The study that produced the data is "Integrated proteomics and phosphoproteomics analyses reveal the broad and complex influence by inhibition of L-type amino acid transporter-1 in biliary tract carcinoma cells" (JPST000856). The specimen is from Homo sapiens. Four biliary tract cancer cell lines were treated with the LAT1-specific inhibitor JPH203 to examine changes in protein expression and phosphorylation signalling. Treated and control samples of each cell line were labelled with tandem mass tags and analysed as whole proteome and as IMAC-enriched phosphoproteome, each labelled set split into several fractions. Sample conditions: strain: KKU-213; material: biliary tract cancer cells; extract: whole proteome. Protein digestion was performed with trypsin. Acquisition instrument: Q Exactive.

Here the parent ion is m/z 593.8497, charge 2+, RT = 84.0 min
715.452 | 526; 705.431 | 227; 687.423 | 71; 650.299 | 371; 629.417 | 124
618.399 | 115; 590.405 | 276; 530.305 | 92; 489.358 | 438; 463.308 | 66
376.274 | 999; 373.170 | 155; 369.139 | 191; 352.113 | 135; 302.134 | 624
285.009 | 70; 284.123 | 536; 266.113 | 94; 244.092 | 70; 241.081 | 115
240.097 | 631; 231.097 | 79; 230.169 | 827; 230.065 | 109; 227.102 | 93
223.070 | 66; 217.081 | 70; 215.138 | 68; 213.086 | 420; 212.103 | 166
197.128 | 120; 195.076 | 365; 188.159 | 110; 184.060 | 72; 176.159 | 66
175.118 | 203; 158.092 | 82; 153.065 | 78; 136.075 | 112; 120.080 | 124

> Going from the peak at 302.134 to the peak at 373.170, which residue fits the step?
gap=71.036; residue=alanine (A); residue mass=71.037

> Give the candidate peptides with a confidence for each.
[+42.0106]-STAAVPELK[+229.1629] 0.99

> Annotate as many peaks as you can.
y(1) (376.274), whole tag (230.169), b(3) (302.134), b(3)-H2O (284.123), y(4) (715.452), y(2) (489.358), b(2)-H2O (213.086), b(4) (373.170), int VP (197.128), y(3) (618.399), int PE (227.102), b(2) (231.097)

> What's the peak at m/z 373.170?
Assignment for m/z 373.170: b(4), i.e. the first 4 residues (STAA), charge 1+.

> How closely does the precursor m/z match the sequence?
The deviation from the calculated m/z of 593.8477 is +3.4 ppm.